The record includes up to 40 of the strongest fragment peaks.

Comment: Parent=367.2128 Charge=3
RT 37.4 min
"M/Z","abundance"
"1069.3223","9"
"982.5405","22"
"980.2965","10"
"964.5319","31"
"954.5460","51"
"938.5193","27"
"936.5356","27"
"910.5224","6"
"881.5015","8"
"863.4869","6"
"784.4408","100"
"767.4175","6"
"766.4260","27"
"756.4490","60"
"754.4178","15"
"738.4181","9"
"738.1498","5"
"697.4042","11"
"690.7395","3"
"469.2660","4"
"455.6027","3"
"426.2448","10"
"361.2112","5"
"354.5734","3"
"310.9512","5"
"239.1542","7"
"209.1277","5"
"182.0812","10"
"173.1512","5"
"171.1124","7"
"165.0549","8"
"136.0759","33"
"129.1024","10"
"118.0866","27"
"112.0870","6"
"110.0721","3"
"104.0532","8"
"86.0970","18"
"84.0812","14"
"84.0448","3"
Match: RPRSLSSPTV
How sure: probable
Mass error: +1.8 ppm
Matched intensity: 60%
Taxon: Homo sapiens
Peak assignments:
immonium L/I 86.0970
immonium R-NH3 112.0870
y1+ 118.0866
p-H2O+++ 361.2112
b6+ 697.4042
a7+ 756.4490
b7-H2O+ 766.4260
b7-NH3+ 767.4175
b7+ 784.4408
b8-H2O+ 863.4869
b8+ 881.5015
a9+ 954.5460
b9-H2O+ 964.5319
b9+ 982.5405

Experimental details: Source species: Homo sapiens. Conditions of this sample: extract: MHC class I immunoprecipitated peptides. No digest: the peptides were measured without adding a protease. For these measurements the instrument was orbitrap.